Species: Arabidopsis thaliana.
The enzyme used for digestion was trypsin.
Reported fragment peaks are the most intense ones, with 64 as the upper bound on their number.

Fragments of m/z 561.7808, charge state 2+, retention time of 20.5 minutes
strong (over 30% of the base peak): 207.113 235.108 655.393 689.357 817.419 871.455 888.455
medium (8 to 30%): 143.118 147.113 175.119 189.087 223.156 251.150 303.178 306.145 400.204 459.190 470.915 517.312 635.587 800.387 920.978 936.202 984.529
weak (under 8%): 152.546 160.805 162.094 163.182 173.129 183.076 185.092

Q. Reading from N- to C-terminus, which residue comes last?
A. It is arginine (R).

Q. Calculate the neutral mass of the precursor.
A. 1121.547 Da, found by subtracting 1.00728 from the m/z and multiplying the difference by 2.

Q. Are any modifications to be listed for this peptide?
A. Negative.

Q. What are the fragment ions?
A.
175.119,y1+ +R
303.178,y2+ +Q
517.312,y4+ +TL
689.357,y6+ +GD
817.419,y7+ +Q
888.455,y8+ +A
235.108,b2+ +SF
306.145,b3+ +A
800.387,y7-NH3+
400.204,y7-H2O++
207.113,a2+

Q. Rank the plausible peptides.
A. SFAQGDTLQR
Match probability: 99%

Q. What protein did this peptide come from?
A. Protein RRC1-like (At5g10800, F4KIA8), residues 385 to 394; number of other genes with the same peptide: 4.

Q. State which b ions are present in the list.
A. b2 and b3.

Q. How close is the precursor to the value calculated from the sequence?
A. By calculation the m/z is 561.7805, which means an error of +0.5 ppm.